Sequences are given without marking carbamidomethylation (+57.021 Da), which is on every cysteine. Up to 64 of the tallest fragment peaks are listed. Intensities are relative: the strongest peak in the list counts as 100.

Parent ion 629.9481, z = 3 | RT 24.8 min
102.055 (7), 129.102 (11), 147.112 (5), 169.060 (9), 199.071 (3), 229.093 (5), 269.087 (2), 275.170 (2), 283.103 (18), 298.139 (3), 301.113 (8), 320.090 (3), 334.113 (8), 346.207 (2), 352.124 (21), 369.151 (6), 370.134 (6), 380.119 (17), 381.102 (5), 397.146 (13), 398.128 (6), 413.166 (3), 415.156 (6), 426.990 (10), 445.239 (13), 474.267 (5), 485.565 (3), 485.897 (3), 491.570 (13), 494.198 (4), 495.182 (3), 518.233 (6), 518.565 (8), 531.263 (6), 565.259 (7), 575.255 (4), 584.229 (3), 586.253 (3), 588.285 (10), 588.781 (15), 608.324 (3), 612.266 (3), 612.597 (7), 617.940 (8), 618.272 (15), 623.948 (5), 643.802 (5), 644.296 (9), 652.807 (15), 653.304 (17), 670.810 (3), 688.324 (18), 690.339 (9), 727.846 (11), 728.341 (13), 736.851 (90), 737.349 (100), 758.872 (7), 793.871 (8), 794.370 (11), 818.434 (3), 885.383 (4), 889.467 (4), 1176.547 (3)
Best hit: EGNNPAEN(+0.98)GDAKTDQAQK, probable
PTMs: deamidation on N8 | Elemental formula: C74H118N24O34 | Calculated monoisotopic mass: 1886.8242 Da | Explained intensity: 49% | Cleavages seen: 12 of 17 | Protein match: Non-histone chromosomal protein HMG-17 (HMGN2, P05204) | Residues: 65-82 | Organism: Homo sapiens | Observed mass: 1886.822 Da
Explained peaks: 102.055: a1, 129.102: y1-H2O, 147.112: y1, 169.060: b2-H2O, 229.093: internal NN, 275.170: y2, 283.103: b3-H2O, 298.139: internal PAE, 301.113: b3, 346.207: y3, 397.146: b4-H2O, 398.128: b4-NH3, 413.166: internal PAEN(+0.98), 415.156: b4, 445.239: y8++, 474.267: y4, 494.198: b5-H2O, 495.182: b5-NH3, 531.263: y10++, 588.781: y11++, 623.948: parent-H2O+++, 644.296: y12-H2O++, 653.304: y12++, 690.339: y6, 728.341: y14-H2O++, 737.349: y14++, 794.370: y15++, 818.434: y7, 889.467: y8, 1176.547: y11

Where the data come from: The specimen is from Homo sapiens. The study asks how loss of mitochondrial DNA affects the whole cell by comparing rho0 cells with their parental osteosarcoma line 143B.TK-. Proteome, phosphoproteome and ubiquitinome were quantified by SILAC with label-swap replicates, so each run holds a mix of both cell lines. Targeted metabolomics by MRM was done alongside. Protein cleavage by trypsin. Precursor fragmentation: HCD.